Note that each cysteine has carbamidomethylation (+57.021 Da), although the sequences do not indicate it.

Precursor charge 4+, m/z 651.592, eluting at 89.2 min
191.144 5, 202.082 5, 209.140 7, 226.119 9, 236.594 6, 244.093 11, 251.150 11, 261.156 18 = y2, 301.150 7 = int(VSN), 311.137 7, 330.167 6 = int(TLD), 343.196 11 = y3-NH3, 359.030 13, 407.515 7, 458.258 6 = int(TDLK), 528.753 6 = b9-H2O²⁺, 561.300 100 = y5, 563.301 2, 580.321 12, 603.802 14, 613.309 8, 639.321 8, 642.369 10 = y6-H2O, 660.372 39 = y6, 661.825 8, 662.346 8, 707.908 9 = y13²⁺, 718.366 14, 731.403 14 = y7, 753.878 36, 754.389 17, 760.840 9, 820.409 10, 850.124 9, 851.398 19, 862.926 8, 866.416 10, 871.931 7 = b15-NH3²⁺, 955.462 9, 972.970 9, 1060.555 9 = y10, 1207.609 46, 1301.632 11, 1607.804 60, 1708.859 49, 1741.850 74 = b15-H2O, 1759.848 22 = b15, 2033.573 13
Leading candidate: ETLDEEKQTDLKLTDLAVSNVNK
Confidence in the match: 90%
Molecular formula: C110H187N29O43
Calculated mass: 2602.3338 Da
Explained intensity: 42%
Bonds covered: 7 of 22
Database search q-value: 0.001

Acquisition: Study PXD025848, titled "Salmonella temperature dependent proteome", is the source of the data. The sample was obtained from Salmonella enterica subsp. enterica serovar Typhimurium str. 14028S. Sample conditions: strain: 14028s (NCTC 12023); genotype: wild type; material: whole cell lysate; treatment: growth temperature 20 °C; medium: LB medium. The digesting enzyme was trypsin. Acquired on Q Exactive.